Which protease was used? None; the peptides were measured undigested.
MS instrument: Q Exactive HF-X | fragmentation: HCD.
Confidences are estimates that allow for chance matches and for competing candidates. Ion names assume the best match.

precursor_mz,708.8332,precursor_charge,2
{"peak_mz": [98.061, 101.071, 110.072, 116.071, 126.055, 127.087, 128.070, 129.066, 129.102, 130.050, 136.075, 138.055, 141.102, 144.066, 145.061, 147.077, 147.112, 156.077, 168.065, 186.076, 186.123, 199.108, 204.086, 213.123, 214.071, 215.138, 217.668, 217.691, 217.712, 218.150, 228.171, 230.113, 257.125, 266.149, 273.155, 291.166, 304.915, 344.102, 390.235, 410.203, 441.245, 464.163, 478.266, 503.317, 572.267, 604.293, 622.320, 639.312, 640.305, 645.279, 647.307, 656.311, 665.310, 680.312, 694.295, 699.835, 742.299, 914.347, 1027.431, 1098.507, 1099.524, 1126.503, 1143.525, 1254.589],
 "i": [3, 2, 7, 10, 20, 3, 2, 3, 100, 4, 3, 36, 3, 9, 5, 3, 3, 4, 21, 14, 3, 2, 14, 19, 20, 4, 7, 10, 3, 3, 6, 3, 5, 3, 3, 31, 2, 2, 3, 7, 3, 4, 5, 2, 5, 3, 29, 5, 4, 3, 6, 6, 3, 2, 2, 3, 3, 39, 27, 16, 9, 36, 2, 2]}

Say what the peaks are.
y3 291.166; y4 390.235; y5 503.317; b6 742.299; b8 914.347; b9 1027.431; b10 1126.503; b11 1254.589; b12(2+) 656.311; y2-H2O 145.061; y3-H2O 273.155; b12-H2O(2+) 647.307; a10 1098.507; imm Q 101.071

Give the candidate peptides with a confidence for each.
(pyro)-QEETRDGDIVKGS
Assignment confidence: high

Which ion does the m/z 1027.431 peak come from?
It is b9 at m/z 1027.431: the first 9 residues (QEETRDGDI), charge 1+.

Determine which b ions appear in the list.
b6, b8, b9, b10, b11 and b12.

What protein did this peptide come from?
Larval cuticle protein A2B (HERILL_LOCUS6310, A0A7R8YT67), residues 155 to 167.

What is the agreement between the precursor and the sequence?
Theoretical m/z 708.8337; mass error -0.7 ppm.